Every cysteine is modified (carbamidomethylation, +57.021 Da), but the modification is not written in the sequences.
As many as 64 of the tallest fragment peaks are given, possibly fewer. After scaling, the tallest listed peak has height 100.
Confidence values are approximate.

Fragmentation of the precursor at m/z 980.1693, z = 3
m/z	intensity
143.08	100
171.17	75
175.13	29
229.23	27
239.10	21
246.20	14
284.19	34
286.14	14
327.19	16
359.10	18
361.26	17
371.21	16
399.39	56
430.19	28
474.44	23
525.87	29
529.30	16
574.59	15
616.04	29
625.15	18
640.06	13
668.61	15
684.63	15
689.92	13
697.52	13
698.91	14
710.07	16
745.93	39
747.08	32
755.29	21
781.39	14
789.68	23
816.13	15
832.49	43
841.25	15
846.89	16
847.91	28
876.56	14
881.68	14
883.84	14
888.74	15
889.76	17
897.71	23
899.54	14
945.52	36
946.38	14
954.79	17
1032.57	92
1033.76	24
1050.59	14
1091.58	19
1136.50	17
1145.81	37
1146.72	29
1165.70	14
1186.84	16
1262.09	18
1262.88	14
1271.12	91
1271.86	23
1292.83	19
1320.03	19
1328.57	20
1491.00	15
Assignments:
175.13,y1+
361.26,y3+
474.44,y4+
832.49,y7+
945.52,y8+
1032.57,y9+
1145.81,y10+
1292.83,y11+
1491.00,y13+
745.93,y13++
1136.50,y21++
1186.84,y22++
1271.12,y24++
1328.57,y25++
171.17,b2+
284.19,b3+
399.39,b4+
668.61,b7+
881.68,b9+
1091.58,b11+
897.71,b18++
888.74,b18-H2O++
143.08,a2+
697.52,y12++ or a8+
946.38,y8+ M+1
1033.76,y9+ M+1
1146.72,y10+ M+1
Peptide candidates: {"GIIDPATGRPIGANDPTFLSINDELADR": "99%"}
Share of listed intensity explained: 58%; Cleavages seen: 16 of 27; Source protein: NADH-quinone oxidoreductase subunit B (nuoB, A9W1N2); Position in protein: 19-46; Species: Methylorubrum extorquens; Measured neutral mass: 2937.486 Da

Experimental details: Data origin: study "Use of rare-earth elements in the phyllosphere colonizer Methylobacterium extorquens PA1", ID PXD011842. Sample: Methylorubrum extorquens PA1. Sample details: strain: PA1; material: bacterial cells. Proteolytic enzyme: trypsin. Mass spectrometer Orbitrap Fusion, fragmentation HCD. Low-resolution MS/MS; allow 0.5 m/z on fragment masses.